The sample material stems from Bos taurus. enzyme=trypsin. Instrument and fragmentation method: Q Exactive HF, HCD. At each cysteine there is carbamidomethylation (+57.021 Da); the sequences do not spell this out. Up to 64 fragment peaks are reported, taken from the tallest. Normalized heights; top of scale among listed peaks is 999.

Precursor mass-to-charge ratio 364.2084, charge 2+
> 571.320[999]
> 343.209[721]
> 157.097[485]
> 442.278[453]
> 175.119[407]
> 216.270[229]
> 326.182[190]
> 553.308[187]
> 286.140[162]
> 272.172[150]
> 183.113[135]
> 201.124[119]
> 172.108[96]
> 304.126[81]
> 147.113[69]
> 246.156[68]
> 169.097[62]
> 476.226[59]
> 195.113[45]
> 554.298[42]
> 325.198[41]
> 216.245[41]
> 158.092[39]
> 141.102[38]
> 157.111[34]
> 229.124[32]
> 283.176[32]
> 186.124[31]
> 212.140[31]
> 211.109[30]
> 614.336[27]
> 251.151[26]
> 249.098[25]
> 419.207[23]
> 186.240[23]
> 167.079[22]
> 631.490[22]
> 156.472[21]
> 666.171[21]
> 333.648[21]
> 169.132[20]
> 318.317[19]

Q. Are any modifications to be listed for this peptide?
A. No modifications to list.

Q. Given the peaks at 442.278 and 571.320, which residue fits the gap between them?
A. A gap of 129.042 fits glutamate (E), residue mass 129.043.

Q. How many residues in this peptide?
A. 7 residues in total.

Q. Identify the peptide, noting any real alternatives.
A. GVEVPAR
Estimated probability: 0.99

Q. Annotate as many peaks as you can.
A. 141.102 (internal-PA-CO) | 157.097 (b2) | 158.092 (y1-NH3) | 169.097 (internal-PA) | 175.119 (y1) | 246.156 (y2) | 286.140 (b3) | 325.198 (y3-H2O) | 326.182 (y3-NH3) | 343.209 (y3) | 442.278 (y4) | 554.298 (y5-NH3) | 571.320 (y5)

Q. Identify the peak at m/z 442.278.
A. You are looking at y4 at m/z 442.278, which corresponds to the last 4 residues (VPAR), charge 1+.

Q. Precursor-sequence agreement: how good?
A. From the calculated m/z, 364.2085, an error of -0.3 ppm follows.

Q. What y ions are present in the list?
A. y1, y2, y3, y4 and y5.

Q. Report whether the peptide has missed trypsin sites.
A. No site was missed.